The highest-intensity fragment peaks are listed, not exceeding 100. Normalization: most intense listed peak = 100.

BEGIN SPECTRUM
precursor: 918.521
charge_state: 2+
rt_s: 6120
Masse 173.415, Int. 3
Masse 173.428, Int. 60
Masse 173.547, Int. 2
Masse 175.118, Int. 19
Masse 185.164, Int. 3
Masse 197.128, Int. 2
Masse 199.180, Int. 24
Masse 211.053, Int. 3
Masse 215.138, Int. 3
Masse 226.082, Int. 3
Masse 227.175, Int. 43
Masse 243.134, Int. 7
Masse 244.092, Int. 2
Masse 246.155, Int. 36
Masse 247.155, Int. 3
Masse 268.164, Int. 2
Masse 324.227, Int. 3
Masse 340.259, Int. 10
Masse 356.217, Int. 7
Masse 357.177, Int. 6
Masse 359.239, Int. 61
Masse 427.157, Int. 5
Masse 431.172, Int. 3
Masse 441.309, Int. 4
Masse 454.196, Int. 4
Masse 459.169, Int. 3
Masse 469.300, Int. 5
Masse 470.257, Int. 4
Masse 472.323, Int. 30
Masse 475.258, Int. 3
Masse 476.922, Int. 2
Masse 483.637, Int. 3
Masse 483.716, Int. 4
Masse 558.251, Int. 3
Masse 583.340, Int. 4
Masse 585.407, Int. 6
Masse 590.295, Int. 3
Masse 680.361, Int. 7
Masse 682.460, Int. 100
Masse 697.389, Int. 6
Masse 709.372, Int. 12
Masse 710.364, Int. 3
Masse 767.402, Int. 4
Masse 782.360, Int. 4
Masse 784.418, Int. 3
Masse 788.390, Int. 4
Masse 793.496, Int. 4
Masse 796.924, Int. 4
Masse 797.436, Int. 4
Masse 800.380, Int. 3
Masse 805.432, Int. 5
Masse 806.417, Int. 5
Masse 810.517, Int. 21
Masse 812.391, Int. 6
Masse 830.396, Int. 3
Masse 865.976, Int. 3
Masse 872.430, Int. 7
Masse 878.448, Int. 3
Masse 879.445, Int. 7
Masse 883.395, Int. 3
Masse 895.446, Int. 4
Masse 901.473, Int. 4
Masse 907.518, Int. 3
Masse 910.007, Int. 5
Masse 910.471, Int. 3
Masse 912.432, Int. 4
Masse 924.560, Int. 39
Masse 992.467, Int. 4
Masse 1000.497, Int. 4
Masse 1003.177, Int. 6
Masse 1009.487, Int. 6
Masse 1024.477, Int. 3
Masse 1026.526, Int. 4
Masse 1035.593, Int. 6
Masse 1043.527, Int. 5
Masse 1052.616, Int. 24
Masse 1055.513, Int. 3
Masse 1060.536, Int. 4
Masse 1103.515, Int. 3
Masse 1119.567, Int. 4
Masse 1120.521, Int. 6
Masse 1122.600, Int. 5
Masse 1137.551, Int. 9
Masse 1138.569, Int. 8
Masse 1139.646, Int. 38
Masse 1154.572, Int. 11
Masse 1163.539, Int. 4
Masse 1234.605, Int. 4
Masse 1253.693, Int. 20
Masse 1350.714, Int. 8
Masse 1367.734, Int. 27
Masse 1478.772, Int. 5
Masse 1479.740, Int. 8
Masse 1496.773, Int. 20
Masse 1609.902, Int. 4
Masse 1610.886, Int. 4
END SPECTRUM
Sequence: LLIENNSQNQPIILAR - 99%
Matched intensity: 72%
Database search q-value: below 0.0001
Explained peaks: 682.460 y6; 359.239 y3; 227.175 b2; 924.560 y8; 1139.646 y10; 246.155 y2; 472.323 y4; 1367.734 y12; 199.180 a2; 1052.616 y9; 810.517 y7; 1253.693 y11; 1496.773 y13; 175.118 y1; 1154.572 b10; 340.259 b3; 1137.551 b10-NH3; 1479.740 y13-NH3; 1350.714 y12-NH3; 356.217 internal LIE; 680.361 b6-NH3; 243.134 internal IE; 357.177 internal IEN; 1009.487 b9-NH3; 697.389 b6; 585.407 y5; 1035.593 y9-NH3; 469.300 b4; 805.432 y14++; 910.007 parent-NH3++; 1478.772 y13-H2O; 793.496 y7-NH3; 796.924 y14-NH3++; 583.340 b5; 895.446 b8-NH3; 1026.526 b9; 1234.605 b11-NH3; 441.309 a4; 470.257 internal LIEN; 226.082 internal EN-H2O; 784.418 b7; 215.138 internal IE-CO; 324.227 internal PII; 244.092 internal EN

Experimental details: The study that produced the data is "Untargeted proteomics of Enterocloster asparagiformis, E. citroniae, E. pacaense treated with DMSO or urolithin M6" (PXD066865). The sample: material: cell lysate; treatment: vehicle (DMSO); time: 4 h. Cleaved with trypsin. Spectra from Orbitrap Fusion.